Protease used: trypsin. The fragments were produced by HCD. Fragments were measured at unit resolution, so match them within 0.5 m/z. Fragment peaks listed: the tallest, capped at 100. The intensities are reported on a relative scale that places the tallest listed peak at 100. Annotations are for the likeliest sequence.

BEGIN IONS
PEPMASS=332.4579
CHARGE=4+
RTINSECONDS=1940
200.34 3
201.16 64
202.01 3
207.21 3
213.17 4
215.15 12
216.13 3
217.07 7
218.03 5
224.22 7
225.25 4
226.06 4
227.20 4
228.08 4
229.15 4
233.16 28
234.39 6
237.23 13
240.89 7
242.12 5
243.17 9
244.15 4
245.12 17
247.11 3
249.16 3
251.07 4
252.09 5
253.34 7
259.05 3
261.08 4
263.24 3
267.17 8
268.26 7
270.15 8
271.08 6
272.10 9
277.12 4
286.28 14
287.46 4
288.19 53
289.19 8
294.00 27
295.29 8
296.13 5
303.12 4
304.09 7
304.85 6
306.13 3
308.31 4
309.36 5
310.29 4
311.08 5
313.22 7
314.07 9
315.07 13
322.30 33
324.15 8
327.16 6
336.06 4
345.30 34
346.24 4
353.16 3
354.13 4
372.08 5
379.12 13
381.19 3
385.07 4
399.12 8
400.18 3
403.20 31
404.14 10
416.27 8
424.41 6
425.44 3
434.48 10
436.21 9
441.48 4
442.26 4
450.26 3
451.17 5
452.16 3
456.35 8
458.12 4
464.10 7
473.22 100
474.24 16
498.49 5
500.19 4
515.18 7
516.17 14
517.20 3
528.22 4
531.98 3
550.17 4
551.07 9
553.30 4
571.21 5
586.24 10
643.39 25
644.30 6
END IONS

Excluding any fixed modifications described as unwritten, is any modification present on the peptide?
No, nothing to report.

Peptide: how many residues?
The peptide is 12 residues long.

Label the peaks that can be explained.
303.12: y2 +RK; 416.27: y3 +L; 473.22: y4 +G; 237.23: y4++; 586.24: y5 +L; 643.39: y6 +G; 322.30: y6++; 379.12: y7++ +L; 571.21: b5; 286.28: b5++; 456.35: b9++; 399.12: y3-NH3; 474.24: y4 M+1; 644.30: y6 M+1

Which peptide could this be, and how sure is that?
AKLEELGLGLRK
Probability correct: 99%

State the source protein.
DNA-directed RNA polymerase subunit alpha (rpoA, P20429), residues 301 to 312.

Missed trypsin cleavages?
2, on the C-terminal side of K2 and R11.